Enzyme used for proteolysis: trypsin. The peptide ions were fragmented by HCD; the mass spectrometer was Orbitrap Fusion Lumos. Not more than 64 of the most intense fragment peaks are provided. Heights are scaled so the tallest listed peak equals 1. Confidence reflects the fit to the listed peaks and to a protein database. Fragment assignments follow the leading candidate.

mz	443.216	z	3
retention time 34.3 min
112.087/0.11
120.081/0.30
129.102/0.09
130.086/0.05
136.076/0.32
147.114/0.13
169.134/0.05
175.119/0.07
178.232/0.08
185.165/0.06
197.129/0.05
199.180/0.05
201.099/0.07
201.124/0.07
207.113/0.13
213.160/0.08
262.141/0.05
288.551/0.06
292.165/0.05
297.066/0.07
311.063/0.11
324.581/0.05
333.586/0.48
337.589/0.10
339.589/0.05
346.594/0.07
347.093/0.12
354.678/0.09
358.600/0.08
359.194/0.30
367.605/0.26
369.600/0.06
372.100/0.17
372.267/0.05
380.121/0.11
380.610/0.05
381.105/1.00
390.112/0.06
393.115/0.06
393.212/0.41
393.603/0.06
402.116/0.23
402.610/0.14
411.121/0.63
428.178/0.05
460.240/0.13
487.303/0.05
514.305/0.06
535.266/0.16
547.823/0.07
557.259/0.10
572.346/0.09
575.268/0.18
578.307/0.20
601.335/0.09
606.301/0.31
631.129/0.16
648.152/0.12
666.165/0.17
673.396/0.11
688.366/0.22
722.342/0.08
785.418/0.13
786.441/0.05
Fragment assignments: 112.09 immonium R-NH3; 120.08 immonium F; 129.10 y1-H2O; 130.09 y1-NH3; 136.08 immonium Y; 147.11 y1; 262.14 y2; 359.19 y3; 460.24 y4; 535.27 b4; 557.26 y5-H2O; 575.27 y5; 578.31 a5; 606.30 b5; 722.34 y6
Interpretation: TRYNAFDTPDK, probability 99%
Modifications: none; Formula: C58H86N16O20; Monoisotopic mass: 1326.6204 Da; Matched intensity: 27%; Cleavages seen: 7 of 10; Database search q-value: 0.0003; Precursor neutral mass: 1326.626 Da